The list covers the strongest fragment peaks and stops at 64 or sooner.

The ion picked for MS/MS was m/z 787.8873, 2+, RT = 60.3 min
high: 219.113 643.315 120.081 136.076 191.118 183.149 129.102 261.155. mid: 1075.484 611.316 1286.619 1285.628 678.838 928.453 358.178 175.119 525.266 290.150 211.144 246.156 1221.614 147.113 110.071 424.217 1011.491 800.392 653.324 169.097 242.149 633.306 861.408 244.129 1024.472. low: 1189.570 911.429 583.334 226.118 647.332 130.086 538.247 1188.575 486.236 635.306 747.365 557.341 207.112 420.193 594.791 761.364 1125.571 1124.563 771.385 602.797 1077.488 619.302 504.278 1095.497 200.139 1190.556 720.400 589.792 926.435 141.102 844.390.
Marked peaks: 147.113 y1 +K | 261.155 y2 +N | 424.217 y3 +Y | 525.266 y4 +T | 653.324 y5 +Q | 800.392 y6 +F | 928.453 y7 +Q | 1075.484 y8 +M(+15.99) | 538.247 y8^2 | 1188.575 y9 +L | 594.791 y9^2 | 1285.628 y10 +P | 643.315 y10^2 | 678.838 y11^2 +A | 219.113 b2 +FA | 290.150 b3 +A | 129.102 y1-H2O | 130.086 y1-NH3 | 244.129 y2-NH3 | 911.429 y7-NH3 | 1011.491 y8-CH4SO | 611.316 y10-CH4SO^2 | 191.118 a2 | 141.102 AP-CO internal | 169.097 AP internal | 183.149 PL-CO internal | 211.144 PL internal | 358.178 PLM(+15.99) internal | 486.236 PLM(+15.99)Q internal | 633.306 PLM(+15.99)QF internal | 761.364 PLM(+15.99)QFQ internal | 120.081 imm. F | 136.076 imm. Y | 1189.570 y9 iso1
Match: FAAPLM(+15.99)QFQTYNK
Probability correct: 99%
Next best: n/a
Modified residues: oxidation on M6
Precursor error: +0.1 ppm
Cleavages seen: 11 of 12
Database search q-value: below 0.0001
Protein's organism: Paracoccus denitrificans

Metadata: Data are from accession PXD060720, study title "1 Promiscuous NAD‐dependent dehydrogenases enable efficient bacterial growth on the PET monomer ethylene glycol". Sample source (organism): Paracoccus denitrificans SD1. Sample conditions: material: cells. Enzyme: trypsin. Recorded with HCD fragmentation (instrument: Orbitrap Exploris 480).